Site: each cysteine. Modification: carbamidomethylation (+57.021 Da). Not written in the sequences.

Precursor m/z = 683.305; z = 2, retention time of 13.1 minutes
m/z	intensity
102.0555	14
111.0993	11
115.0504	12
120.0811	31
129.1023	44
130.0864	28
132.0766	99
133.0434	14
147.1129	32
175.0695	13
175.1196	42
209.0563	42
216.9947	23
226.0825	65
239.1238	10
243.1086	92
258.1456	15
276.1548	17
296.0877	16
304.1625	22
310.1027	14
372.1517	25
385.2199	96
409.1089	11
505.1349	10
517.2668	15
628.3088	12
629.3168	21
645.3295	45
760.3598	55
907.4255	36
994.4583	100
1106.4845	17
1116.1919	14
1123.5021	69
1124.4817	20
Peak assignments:
| m/z | ion |
|---|---|
| 175.1196 | y1 +R |
| 304.1625 | y2 +E |
| 517.2668 | y4 +NV |
| 645.3295 | y5 +Q |
| 760.3598 | y6 +D |
| 907.4255 | y7 +F |
| 994.4583 | y8 +S |
| 1123.5021 | y9 +E |
| 243.1086 | b2 +NQ |
| 372.1517 | b3 +E |
| 385.2199 | y3-18 |
| 628.3088 | y5-17 |
| 1106.4845 | y9-17 |
| 226.0825 | b2-17 |
| 102.0555 | imm. E |
| 120.0811 | imm. F |
Rank 1: NQESFDQNVER
Confidence in the match: secure
Monoisotopic mass: 1364.5957 Da
Matched intensity: 61%
Cleavages seen: 8 of 10
Protein match: 60S ribosomal protein L13 (H312_00485, A0A059F406)
Taxon: Anncaliia algerae

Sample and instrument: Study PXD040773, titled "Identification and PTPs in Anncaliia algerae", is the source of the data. Source species: Anncaliia algerae. Proteolytic enzyme: trypsin. MS/MS on Q Exactive HF, fragmentation by HCD.